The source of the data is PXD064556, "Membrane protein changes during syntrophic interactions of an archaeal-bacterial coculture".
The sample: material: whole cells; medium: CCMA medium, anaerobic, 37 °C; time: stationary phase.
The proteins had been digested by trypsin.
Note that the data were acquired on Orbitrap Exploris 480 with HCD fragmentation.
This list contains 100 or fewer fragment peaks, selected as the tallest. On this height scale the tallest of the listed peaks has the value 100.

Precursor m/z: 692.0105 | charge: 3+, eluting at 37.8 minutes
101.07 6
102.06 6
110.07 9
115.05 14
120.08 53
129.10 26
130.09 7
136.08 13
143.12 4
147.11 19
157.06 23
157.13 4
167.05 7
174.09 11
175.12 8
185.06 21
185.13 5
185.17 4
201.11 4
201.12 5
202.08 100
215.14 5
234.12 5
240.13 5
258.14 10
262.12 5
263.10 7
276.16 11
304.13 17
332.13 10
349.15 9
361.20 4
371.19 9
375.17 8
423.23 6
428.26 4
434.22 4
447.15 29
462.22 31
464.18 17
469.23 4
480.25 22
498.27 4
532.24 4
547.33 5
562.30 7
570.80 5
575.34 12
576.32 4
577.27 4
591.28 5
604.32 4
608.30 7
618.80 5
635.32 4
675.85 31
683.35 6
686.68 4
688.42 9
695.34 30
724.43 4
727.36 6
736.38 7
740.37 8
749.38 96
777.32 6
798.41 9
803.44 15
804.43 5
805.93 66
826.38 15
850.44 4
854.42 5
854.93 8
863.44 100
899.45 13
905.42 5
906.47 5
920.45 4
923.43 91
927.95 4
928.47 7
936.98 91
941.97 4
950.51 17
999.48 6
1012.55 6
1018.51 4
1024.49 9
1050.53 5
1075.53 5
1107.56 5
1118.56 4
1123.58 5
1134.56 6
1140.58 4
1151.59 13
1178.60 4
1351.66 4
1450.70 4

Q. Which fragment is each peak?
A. 147.11 = y1 +K | 276.16 = y2 +E | 423.23 = y3 +F | 480.25 = y4 +G | 608.30 = y5 +Q | 695.34 = y6 +S | 826.38 = y7 +M | 923.43 = y8 +P | 462.22 = y8++ | 1024.49 = y9 +T | 675.85 = y12++ +GRL | 749.38 = y13++ +F | 805.93 = y14++ +I | 863.44 = y15++ +D | 936.98 = y16++ +F | 202.08 = b2 +SN | 349.15 = b3 +F | 464.18 = b4 +D | 577.27 = b5 +I | 469.23 = b8++ +FGR | 1050.53 = b9 +L | 1151.59 = b10 +T | 129.10 = y1-H2O | 130.09 = y1-NH3 | 258.14 = y2-H2O | 591.28 = y5-NH3 | 905.42 = y8-H2O | 740.37 = y13-H2O++ | 854.93 = y15-NH3++ | 928.47 = y16-NH3++ | 185.06 = b2-NH3 | 332.13 = b3-NH3 | 447.15 = b4-NH3 | 1134.56 = b10-NH3 | 174.09 = a2 | 215.14 = int(LT) | 234.12 = int(NF-CO) | 262.12 = int(NF) | 263.10 = int(FD) | 361.20 = int(FGR) | 101.07 = Imm-Q | 102.06 = Imm-E | 120.08 = Imm-F

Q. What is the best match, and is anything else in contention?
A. SNFDIFGRLTPMSQGFEK [99%]

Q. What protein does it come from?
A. OmpA family protein (DVU_1422, Q72C62, Nitratidesulfovibrio vulgaris), residues 124 to 141.